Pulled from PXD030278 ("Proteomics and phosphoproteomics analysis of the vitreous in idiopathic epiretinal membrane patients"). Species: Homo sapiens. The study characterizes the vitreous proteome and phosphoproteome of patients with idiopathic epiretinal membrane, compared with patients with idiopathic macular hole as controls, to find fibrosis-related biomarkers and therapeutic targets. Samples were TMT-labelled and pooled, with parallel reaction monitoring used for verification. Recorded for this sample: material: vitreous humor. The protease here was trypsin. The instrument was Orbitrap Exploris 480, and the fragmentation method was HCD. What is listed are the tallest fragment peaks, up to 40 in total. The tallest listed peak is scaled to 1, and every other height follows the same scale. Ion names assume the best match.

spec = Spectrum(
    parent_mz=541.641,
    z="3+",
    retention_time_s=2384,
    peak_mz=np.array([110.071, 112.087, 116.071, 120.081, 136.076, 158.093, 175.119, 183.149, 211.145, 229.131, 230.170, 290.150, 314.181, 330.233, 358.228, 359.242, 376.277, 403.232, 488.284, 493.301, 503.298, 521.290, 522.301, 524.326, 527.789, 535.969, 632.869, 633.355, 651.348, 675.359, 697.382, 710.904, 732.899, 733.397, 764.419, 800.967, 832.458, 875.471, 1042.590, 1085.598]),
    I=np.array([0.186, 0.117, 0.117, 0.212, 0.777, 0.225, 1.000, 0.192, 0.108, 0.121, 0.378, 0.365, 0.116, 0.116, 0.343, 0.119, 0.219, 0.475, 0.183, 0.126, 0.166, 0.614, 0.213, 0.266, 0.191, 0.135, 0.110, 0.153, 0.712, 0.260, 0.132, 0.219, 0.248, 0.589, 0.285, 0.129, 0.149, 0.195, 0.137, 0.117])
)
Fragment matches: 175.12 (y1+); 403.23 (y7++); 503.30 (y9++); 633.36 (y11++); 358.23 (b2+); 521.29 (b3+); 158.09 (y1-NH3+); 314.18 (y3-NH3+); 524.33 (y5-NH3+); 875.47 (y8-NH3+); 1085.60 (y10-NH3+); 330.23 (a2+); 493.30 (a3+); 535.97 (precursor-NH3+++); 183.15 (int. PL-CO); 211.15 (int. PL); 112.09 (imm R-NH3); 136.08 (imm Y); 230.17 (intact tag)
Assignment: (+229.16)-GAYPLSIEPIGVR and a sodium ion in place of a proton (+21.982 Da), position not fixed by the fragments
Confidence: very low, 30%
Next best: none found
Measured neutral mass: 1621.901 Da